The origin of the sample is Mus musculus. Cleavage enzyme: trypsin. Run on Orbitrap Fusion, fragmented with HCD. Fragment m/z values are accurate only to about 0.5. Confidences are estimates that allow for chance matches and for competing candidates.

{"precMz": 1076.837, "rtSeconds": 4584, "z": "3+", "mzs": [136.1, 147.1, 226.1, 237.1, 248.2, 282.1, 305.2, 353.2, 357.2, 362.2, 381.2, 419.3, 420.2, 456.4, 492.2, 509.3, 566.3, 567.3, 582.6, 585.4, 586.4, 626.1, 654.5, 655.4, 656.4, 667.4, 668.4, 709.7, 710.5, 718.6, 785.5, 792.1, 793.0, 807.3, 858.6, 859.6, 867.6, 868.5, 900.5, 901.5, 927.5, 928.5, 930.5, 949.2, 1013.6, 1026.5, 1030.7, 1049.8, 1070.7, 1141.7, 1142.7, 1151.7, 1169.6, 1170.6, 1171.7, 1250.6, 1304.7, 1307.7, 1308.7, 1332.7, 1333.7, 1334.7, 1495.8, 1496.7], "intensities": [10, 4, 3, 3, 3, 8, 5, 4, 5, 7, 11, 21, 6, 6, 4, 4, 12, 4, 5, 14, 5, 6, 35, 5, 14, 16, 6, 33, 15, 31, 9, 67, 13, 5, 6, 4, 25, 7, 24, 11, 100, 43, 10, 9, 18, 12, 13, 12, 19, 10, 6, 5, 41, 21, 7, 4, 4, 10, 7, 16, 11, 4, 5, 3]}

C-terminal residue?
Lysine [K].

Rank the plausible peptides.
ISRVEAEDLGVYYCFQGSHFPYTFGGGTK, secure, 99%

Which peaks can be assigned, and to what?
y1 +K = 147.1, y2 +T = 248.2, y3 +G = 305.2, y4 +G = 362.2, y5 +G = 419.3, y6 +F = 566.3, y7 +T = 667.4, y9 +PY = 927.5, y16++ = 867.6, y17++ +Y = 949.2, y18++ +Y = 1030.7, b3 +ISR = 357.2, b4 +V = 456.4, b5 +E = 585.4, b6 +A = 656.4, b7 +E = 785.5, b8 +D = 900.5, b9 +L = 1013.6, b10 +G = 1070.7, b11 +V = 1169.6, b12 +Y = 1332.7, b13 +Y = 1495.8, a11 = 1141.7, immonium Y = 136.1, y5 M+1 = 420.2, b5 M+1 = 586.4, y7 M+1 = 668.4, b8 M+1 = 901.5, y9 M+1 = 928.5, b11 M+1 = 1170.6, b12 M+1 = 1333.7, b13 M+1 = 1496.7

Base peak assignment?
m/z 927.5 is identified as y9, representing the last 9 residues (PYTFGGGTK), charge 1+.

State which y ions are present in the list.
y1, y2, y3, y4, y5, y6, y7, y9, y16, y17 and y18.